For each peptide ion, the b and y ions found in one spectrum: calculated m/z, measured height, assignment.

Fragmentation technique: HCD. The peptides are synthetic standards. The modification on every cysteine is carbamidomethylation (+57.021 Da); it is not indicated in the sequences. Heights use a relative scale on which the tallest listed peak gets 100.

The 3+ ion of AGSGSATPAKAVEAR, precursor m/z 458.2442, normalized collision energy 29
129.066|34%[b2]  175.119|11%[y1]  188.103|2%[y3^2]  216.098|10%[b3]  237.637|1%[y4^2]  246.156|43%[y2]  273.119|1%[b4]  337.203|13%[y6^2]
360.151|1%[b5]  372.722|4%[y7^2]  375.199|17%[y3]  421.248|85%[y8^2]  471.772|37%[y9^2]  474.267|23%[y4]  507.291|12%[y10^2]  545.304|54%[y5]
550.807|44%[y11^2]  579.317|60%[y12^2]  622.833|51%[y13^2]  651.344|54%[y14^2]  673.399|18%[y6]  744.436|15%[y7]  841.489|100%[y8]  942.537|15%[y9]
1013.574|3%[y10]

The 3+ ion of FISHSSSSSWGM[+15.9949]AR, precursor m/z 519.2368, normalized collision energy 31
175.119|10%[y1]  197.099|2%[y3^2]  246.156|7%[y2]  261.160|5%[b2]  318.650|7%[y5^2]  393.191|6%[y3]  450.213|100%[y4]  485.251|7%[b4]
572.283|33%[b5]  636.292|39%[y5]  648.275|10%[y12^2]  659.315|13%[b6]  723.324|16%[y6]  746.347|9%[b7]  810.356|2%[y7]  833.379|6%[b8]
920.411|11%[b9]  1071.452|3%[y10]

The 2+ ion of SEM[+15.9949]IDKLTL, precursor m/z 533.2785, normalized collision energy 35
132.102|81%[y1]  217.082|100%[b2]  233.150|73%[y2]  364.117|66%[b3]  425.241|7%[y7^2]  467.731|7%[b8^2]  474.329|16%[y4]  477.201|16%[b4]
589.356|53%[y5]  592.228|25%[b5]  702.440|35%[y6]  720.323|7%[b6]  833.407|30%[b7]  849.475|30%[y7]  934.455|9%[b8]

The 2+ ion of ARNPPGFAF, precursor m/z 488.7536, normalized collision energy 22
166.086|76%[y1]  228.146|3%[b2]  237.123|50%[y2]  297.161|1%[b6^2]  342.188|8%[b3]  370.696|29%[b7^2]  384.192|4%[y3]  406.214|63%[b8^2]
439.241|5%[b4]  538.266|5%[y5]  593.315|11%[b6]  635.319|8%[y6]  740.384|93%[b7]  749.362|3%[y7]  811.421|100%[b8]